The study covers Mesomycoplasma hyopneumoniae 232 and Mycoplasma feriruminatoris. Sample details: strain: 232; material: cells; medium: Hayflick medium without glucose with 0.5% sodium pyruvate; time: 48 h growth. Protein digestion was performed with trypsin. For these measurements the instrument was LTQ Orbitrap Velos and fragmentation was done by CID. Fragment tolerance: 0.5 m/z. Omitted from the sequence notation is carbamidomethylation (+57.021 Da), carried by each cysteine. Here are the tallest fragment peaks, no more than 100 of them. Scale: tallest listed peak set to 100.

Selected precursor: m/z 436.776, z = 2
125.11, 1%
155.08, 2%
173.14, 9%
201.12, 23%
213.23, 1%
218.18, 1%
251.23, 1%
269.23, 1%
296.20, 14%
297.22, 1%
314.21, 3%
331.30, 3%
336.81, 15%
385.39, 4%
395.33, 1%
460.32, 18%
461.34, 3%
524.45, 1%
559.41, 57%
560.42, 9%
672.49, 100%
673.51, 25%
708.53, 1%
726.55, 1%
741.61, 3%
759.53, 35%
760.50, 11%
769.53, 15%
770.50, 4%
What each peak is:
- 218.18: y2
- 331.30: y3
- 460.32: y4
- 559.41: y5
- 672.49: y6
- 336.81: y6 2+
- 759.53: y7
- 201.12: b2
- 741.61: y7-H2O
- 296.20: b3-H2O
- 395.33: b4-H2O
- 708.53: b7-H2O
- 173.14: a2
- 385.39: a4
- 461.34: y4 13C
- 560.42: y5 13C
- 673.51: y6 13C
- 760.50: y7 13C
Ranking:
  LSIVEIAK | 99%
Molecular formula: C40H73N9O12 | Share of listed intensity explained: 91% | Bond coverage: 6 of 7 | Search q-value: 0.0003 | From protein: Dihydrolipoamide acetyltransferase (aceF, Q600F2) | Residues: 192-199 | Organism: Mesomycoplasma hyopneumoniae | Stretches of unproven order: A7-K8